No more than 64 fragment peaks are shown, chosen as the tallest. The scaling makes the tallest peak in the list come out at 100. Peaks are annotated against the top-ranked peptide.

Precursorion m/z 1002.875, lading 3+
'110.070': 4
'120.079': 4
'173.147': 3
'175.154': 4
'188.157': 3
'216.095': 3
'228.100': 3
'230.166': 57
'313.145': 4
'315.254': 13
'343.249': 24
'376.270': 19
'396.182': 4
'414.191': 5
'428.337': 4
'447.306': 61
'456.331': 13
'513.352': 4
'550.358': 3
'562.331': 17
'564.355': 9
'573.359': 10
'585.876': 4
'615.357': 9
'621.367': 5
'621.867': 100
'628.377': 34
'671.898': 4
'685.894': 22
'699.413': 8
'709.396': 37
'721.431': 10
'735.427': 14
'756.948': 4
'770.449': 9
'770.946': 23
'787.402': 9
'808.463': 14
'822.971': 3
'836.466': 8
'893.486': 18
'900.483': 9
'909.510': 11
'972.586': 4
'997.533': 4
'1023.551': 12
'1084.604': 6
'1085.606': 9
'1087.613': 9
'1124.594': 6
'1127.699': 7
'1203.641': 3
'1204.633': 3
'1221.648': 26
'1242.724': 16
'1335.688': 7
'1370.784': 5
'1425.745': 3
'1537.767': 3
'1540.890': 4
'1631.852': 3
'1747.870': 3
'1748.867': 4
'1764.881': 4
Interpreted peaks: 376.270 [y1]; 447.306 [y2]; 562.331 [y3]; 709.396 [y4]; 808.463 [y5]; 909.510 [y6]; 1023.551 [y7]; 1124.594 [y8]; 1221.648 [y9]; 1335.688 [y10]; 1537.767 [y12]; 1764.881 [y14]; 343.249 [b1]; 456.331 [b2]; 513.352 [b3]; 628.377 [b4]; 699.413 [b5]; 770.449 [b6]; 1127.699 [b7]; 564.355 [b7^2+]; 1242.724 [b8]; 621.867 [b8^2+]; 1370.784 [b9]; 685.894 [b9^2+]; 735.427 [b10^2+]; 1540.890 [b11]; 770.946 [b11^2+]; 836.466 [b12^2+]; 893.486 [b13^2+]; 1203.641 [y9-H2O]; 1204.633 [y9-NH3]; 1747.870 [y14-NH3]; 315.254 [a1]; 428.337 [a2]; 216.095 [internal TN]; 313.145 [internal NPT]; 414.191 [internal N(+0.98)QVA]; 615.357 [internal DAAK(+229.16)]; 120.079 [imm. F]; 230.166 [intact tag]; 1748.867 [y14-NH3 isotope]
Proposed peptide: (+229.16)-LIGDAAK(+229.16)N(+0.98)QVAMNPTNTVFDAK(+229.16)
Certainty: almost certain, 99%
Chemical formula: C124[13C]12H223N30[15N]3O40S
Matched intensity: 84%
Cleavages seen: 21 of 21
Protein's organism: Mus musculus
Measured neutral mass: 3005.603 Da

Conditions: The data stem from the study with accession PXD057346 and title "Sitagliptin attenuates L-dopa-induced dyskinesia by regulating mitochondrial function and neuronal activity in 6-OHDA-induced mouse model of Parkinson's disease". The biological source of the sample is Mus musculus. Recorded for this sample: run type: fraction series; material: striatum; mixed conditions: vehicle + L-dopa and sitagliptin + L-dopa; fraction: fraction 09. Protein digestion was performed with trypsin. Instrument and fragmentation method: Orbitrap Exploris 240, HCD.